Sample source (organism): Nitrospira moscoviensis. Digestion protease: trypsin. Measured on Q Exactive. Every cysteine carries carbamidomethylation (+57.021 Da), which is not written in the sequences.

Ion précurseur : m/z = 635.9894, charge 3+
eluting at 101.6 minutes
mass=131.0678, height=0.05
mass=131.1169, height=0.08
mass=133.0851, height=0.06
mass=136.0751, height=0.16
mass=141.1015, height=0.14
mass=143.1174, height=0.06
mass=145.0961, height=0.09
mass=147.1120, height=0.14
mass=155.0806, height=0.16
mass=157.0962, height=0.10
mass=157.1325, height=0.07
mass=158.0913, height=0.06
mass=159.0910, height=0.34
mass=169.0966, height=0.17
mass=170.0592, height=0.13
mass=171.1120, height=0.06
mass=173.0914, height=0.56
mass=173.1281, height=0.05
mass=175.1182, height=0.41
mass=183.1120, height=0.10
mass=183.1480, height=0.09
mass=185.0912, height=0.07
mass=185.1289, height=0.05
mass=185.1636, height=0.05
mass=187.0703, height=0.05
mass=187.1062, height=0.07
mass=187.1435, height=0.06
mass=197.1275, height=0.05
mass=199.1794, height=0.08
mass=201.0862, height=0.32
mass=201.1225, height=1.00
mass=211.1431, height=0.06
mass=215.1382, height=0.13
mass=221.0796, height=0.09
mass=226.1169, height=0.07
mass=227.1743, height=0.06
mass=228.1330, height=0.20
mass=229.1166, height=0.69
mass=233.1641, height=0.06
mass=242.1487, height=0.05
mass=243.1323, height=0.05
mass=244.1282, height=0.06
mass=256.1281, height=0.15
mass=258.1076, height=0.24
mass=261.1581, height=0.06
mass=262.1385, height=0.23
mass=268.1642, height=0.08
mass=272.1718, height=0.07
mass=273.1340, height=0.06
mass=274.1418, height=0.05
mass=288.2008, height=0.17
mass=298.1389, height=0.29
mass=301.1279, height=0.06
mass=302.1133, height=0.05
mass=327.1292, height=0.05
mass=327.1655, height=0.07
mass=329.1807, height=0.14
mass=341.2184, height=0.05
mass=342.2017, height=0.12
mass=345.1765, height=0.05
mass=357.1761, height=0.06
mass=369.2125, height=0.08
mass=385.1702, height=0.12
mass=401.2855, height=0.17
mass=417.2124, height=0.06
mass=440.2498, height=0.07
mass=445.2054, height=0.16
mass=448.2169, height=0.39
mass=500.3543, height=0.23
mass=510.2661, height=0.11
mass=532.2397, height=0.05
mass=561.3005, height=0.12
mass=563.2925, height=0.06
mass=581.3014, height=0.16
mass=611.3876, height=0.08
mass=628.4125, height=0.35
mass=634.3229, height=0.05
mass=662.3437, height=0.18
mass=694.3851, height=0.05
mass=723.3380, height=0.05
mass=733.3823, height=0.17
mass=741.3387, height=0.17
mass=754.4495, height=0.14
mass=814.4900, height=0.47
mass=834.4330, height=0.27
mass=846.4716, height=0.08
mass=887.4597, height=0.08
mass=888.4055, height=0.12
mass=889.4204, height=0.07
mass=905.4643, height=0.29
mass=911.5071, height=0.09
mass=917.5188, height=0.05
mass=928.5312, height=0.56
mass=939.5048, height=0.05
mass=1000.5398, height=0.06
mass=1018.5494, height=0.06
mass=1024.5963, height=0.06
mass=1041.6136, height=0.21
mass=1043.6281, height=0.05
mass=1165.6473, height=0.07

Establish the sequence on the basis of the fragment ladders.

In neutral form, the 3+ precursor at m/z 635.9894 has a mass of 1904.946 Da.

The y ions, taken from the C-terminus, build up from water plus a proton (19.018):
y1 147.1120: +128.0942 = K
y2 262.1385: +115.0265 = D
y3 448.2169: +186.0784 = W
y4 561.3005: +113.0836 = L/I
y5 662.3437: +101.0432 = T
y6 733.3823: +71.0386 = A
y7 834.4330: +101.0507 = T
y8 905.4643: +71.0313 = A
y9 1018.5494: +113.0851 = L/I
Delta mass, final y ion to intact peptide (MH+): 887.40 = an unread stretch

b series, N-terminal end first, starting from the mass of a proton (1.007):
b2 201.0862: +200.0789 = a gap (could be A + E, in either order)
b3 258.1076: +57.0214 = G
b4 357.1761: +99.0685 = V
b 741.3387: +384.1626 = an unread stretch
b 888.4055: +147.0668 = F

The steps fix [gap 200.0789]GV[gap 384.1626]FLATATLWDK, where a mass stands for residues that they leave open. I and L are not distinguished.

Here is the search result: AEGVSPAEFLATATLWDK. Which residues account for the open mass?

AE accounts for the 200.0789 gap (calc. 200.080).
SPAE accounts for the 384.1626 gap (calc. 384.164).
Peptide mass: 1904.952 Da (calculated).

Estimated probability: 0.99
Fragment matches: 147.1120 is y1 | 159.0910 is W immonium | 173.0914 is a2 | 201.0862 is b2 | 244.1282 is y2-H2O | 256.1281 is int(SPA) | 258.1076 is b3 | 262.1385 is y2 | 298.1389 is int(PAE) | 329.1807 is a4 | 345.1765 is int(ATAT) | 357.1761 is b4 | 385.1702 is int(SPAE) | 445.2054 is int(PAEF) | 448.2169 is y3 | 561.3005 is y4 | 662.3437 is y5 | 733.3823 is y6 | 741.3387 is b8 | 834.4330 is y7 | 887.4597 is y8-H2O | 888.4055 is b9 | 905.4643 is y8 | 1000.5398 is y9-H2O | 1018.5494 is y9